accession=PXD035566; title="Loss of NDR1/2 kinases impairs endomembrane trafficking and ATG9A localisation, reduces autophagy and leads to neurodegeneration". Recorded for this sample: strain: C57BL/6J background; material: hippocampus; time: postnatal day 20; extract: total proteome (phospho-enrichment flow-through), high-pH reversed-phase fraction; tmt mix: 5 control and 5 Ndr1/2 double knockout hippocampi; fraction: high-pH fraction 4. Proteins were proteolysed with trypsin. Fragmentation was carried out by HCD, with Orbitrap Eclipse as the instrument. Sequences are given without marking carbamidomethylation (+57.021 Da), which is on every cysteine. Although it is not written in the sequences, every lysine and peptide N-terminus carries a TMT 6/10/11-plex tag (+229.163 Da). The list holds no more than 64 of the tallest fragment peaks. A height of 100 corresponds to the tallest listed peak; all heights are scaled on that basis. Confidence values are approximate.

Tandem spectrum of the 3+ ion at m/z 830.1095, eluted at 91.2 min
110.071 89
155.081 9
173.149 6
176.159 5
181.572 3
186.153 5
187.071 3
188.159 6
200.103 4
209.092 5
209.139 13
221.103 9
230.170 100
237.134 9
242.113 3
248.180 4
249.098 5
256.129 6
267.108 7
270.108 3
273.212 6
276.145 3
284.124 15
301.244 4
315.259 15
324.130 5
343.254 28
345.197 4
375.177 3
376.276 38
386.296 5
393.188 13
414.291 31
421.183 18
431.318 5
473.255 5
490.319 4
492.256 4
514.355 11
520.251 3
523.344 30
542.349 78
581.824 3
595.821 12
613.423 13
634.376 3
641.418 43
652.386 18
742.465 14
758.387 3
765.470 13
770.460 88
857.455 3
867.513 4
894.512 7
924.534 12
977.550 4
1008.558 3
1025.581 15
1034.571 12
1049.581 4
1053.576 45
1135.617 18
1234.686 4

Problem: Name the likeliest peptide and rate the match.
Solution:
* LAQVEPGEHVTGM(ox)ELEFK, probability 99%

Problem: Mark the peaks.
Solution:
230.170  intact tag
110.071  immonium H
770.460  b5
542.349  b3
1053.576  b8
641.418  b4
376.276  y1
414.291  b2
523.344  y2
343.254  b1
1135.617  y8-CH4SO
652.386  y3
421.183  internal PGEH
284.124  internal EPG
315.259  a1
1025.581  a8
742.465  a5
613.423  a4
765.470  y4
209.139  internal HV-CO
924.534  b7
1034.571  y7-CH4SO
595.821  b9(2+)
514.355  a3
237.134  internal HV
155.081  internal PG
267.108  internal EH
894.512  y5
386.296  a2
324.130  internal GEH
249.098  internal EH-H2O
200.103  internal AQ
1234.686  y9-CH4SO
977.550  y6-CH4SO
867.513  b6
187.071  internal GE
634.376  y3-H2O
520.251  internal PGEHV

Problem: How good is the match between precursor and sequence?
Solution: The computed m/z is 830.1101; the error is therefore -0.7 ppm.

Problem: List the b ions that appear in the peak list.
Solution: b1, b2, b3, b4, b5, b6, b7, b8 and b9.